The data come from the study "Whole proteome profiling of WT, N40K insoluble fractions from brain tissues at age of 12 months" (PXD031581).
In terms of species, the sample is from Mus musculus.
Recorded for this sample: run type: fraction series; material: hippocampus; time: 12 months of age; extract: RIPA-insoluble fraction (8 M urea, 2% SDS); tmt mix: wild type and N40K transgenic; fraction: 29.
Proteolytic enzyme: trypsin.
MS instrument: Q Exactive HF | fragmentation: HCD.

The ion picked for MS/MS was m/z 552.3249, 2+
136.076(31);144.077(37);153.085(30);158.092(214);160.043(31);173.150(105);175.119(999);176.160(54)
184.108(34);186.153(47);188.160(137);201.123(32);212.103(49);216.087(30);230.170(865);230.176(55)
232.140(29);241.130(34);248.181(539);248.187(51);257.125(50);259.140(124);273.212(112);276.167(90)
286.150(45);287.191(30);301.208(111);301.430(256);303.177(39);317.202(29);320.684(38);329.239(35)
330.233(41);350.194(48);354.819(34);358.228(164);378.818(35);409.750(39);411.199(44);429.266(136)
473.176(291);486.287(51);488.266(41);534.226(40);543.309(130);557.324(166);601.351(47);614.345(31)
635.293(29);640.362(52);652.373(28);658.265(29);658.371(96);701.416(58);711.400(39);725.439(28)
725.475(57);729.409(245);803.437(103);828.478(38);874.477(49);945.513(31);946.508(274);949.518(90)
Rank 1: (tmt)-AGAQTAVTR
Match confidence: 99%
Molecular formula: C43[13C]4H83N14[15N]O15; Monoisotopic mass: 1102.6298 Da; Explained intensity: 54%; Bond coverage: 8 of 8; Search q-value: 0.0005; Protein match: Latent-transforming growth factor beta-binding protein 1 (Ltbp1, Q8CG19); Protein positions: 116-124; Observed mass: 1102.635 Da; Order not fixed by the main ion series: none
Labelled peaks:
mz,ion
158.09,y1-NH3
175.12,y1
201.12,internal VT
230.17,tag ion
257.13,internal GAQ
259.14,y2-NH3
273.21,a1
276.17,y2
301.21,b1
330.23,a2
358.23,b2
429.27,b3
557.32,b4
640.36,b5-H2O
658.37,b5
701.42,a6
711.40,b6-H2O
729.41,b6
803.44,y8
828.48,b7